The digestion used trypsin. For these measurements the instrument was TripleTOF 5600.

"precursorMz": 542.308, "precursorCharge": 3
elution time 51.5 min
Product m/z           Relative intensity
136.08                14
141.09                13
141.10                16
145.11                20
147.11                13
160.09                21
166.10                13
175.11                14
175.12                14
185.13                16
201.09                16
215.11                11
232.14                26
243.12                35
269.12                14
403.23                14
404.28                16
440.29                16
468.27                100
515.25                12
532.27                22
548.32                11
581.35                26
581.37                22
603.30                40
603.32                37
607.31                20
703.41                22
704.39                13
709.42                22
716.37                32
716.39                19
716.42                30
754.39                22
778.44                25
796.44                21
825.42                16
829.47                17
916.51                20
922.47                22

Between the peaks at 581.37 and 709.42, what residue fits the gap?
Spacing 128.05 -> glutamine (Q), residue mass 128.06.

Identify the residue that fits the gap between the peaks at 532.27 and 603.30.
Subtraction gives 71.03, which matches the residue mass of alanine (A) (71.04).

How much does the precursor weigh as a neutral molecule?
1623.902 Da, from (m/z − 1.00728) × 3.

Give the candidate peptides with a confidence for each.
[iTRAQ8plex]-YLQSLLAEVER - firm

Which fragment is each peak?
468.27 → b1
603.30 → y5
778.44 → b4-H2O
581.37 → b2
532.27 → y4
709.42 → b3
796.44 → b4
916.51 → y8
716.39 → y6
829.47 → y7
185.13 → internal-LA
201.09 → internal-AE
136.08 → imm(Y)
175.12 → y1
403.23 → y3
515.25 → y4-NH3

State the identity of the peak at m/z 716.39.
The ion at m/z 716.39 is y6, corresponding to the last 6 residues (LAEVER), charge 1+.

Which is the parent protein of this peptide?
Luc7-like protein 3 (Luc7l3, Q5SUF2), residues 88 to 98.

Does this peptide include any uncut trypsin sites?
No.